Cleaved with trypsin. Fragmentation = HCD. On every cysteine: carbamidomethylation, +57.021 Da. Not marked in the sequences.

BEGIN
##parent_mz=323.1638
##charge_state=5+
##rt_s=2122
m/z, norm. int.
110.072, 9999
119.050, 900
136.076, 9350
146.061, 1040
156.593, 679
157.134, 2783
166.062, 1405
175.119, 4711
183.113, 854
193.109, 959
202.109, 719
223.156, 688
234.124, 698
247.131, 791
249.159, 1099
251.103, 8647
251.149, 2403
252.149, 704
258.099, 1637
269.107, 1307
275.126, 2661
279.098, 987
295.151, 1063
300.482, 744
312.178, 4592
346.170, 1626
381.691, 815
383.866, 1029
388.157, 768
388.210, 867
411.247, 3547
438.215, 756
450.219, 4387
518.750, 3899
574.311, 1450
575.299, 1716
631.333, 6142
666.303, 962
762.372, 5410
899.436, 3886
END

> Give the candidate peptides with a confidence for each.
ALDYIHHMGYVHR
Assignment confidence: almost certain, 99%

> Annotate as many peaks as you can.
110.072 [H immonium]; 136.076 [Y immonium]; 251.103 [int. DY-CO]; 631.333 [y5]; 762.372 [y6]; 175.119 [y1]; 312.178 [y2]; 450.219 [y7²⁺]; 518.750 [y8²⁺]; 899.436 [y7]; 411.247 [y3]; 157.134 [a2]; 275.126 [int. HH]; 251.149 [int. IH]; 346.170 [y8³⁺]; 574.311 [y4]; 269.107 [int. HM]; 295.151 [y2-NH3]; 383.866 [y9³⁺]; 279.098 [int. DY]; 388.210 [int. IHH]; 381.691 [y6²⁺]; 247.131 [int. HH-CO]; 438.215 [y10³⁺]; 300.482 [y7³⁺]; 223.156 [int. IH-CO]; 156.593 [y2²⁺]

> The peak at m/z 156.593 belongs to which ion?
Identity of m/z 156.593: y2²⁺ - the last 2 residues (HR), charge 2+.

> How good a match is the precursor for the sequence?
+3.1 ppm, based on a calculated m/z of 323.1628.

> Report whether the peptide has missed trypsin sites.
None were missed.

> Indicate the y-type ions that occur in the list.
y1, y2, y3, y4, y5, y6, y7, y8, y9 and y10.